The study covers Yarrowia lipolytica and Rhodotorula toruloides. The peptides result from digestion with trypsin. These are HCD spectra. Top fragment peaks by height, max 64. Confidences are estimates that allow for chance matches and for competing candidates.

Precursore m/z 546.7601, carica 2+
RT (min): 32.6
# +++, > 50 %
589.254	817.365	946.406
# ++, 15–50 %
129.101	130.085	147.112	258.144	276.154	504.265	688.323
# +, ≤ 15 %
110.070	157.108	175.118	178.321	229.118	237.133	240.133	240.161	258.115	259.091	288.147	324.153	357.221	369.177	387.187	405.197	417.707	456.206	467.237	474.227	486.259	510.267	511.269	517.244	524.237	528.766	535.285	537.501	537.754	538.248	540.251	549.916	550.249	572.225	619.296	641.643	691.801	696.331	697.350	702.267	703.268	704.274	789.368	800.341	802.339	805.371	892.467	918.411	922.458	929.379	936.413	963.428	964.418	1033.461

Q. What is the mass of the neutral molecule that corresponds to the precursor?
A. Taking the proton mass 1.00728 off the m/z and then multiplying by 2 gives 1091.506 Da.

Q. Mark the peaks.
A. 129.101: y1-H2O; 130.085: y1-NH3; 147.112: y1; 229.118: internal VE; 258.144: y2-H2O; 259.091: internal EE; 276.154: y2; 288.147: b2; 387.187: y3-H2O; 405.197: y3; 474.227: b3; 486.259: y4-H2O; 504.265: y4; 537.754: p-H2O^2; 538.248: p-NH3^2; 572.225: b4-NH3; 589.254: b4; 619.296: y5; 688.323: b5; 789.368: a6; 800.341: b6-NH3; 805.371: y6; 817.365: b6; 918.411: a7; 929.379: b7-NH3; 936.413: y7; 946.406: b7

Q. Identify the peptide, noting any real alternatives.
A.
1. RMWDVEEK, probability 0.99